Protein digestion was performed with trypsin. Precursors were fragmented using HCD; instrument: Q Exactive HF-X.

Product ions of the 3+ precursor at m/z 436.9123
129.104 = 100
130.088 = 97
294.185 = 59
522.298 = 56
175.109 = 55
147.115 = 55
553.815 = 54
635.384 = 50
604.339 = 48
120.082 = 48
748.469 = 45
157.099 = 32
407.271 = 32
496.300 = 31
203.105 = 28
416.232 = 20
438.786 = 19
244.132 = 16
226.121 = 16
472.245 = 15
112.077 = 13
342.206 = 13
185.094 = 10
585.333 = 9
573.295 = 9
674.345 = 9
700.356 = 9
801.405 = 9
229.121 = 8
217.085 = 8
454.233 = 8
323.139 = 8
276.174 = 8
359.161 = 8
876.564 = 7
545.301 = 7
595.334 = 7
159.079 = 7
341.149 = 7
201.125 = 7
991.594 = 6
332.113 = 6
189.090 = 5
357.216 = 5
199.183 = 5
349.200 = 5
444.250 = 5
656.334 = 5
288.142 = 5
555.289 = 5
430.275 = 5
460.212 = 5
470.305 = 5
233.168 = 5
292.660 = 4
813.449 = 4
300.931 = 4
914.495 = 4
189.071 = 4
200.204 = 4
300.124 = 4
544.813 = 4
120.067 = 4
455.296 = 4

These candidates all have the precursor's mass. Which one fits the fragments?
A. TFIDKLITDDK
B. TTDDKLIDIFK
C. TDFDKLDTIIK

The answer is B. How many b and y ions does each candidate match? 3 for A, 14 for B and 3 for C.

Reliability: 0.99
Fragment matches:
m/z 129.104: y1-H2O
m/z 130.088: y1-NH3
m/z 294.185: y2
m/z 522.298: y4
m/z 175.109: a2
m/z 147.115: y1
m/z 553.815: y9 2+
m/z 635.384: y5
m/z 604.339: y10 2+
m/z 120.082: imm(F)
m/z 748.469: y6
m/z 407.271: y3
m/z 496.300: y8 2+
m/z 203.105: b2
m/z 438.786: y7 2+
m/z 244.132: internal DK
m/z 472.245: internal DDKL
m/z 342.206: internal LID
m/z 185.094: b2-H2O
m/z 573.295: b10-NH3 2+
m/z 674.345: b6
m/z 229.121: internal ID
m/z 217.085: internal TD
m/z 276.174: y2-H2O
m/z 359.161: internal DDK
m/z 876.564: y7
m/z 545.301: y9-NH3 2+
m/z 595.334: y10-H2O 2+
m/z 201.125: internal ID-CO
m/z 991.594: y8
m/z 332.113: internal TDD
m/z 189.090: internal TD-CO
m/z 357.216: internal DKL
m/z 656.334: b6-H2O
m/z 430.275: y7-NH3 2+
m/z 460.212: internal TDDK
m/z 470.305: internal DKLI
m/z 300.124: b3-H2O
m/z 544.813: y9-H2O 2+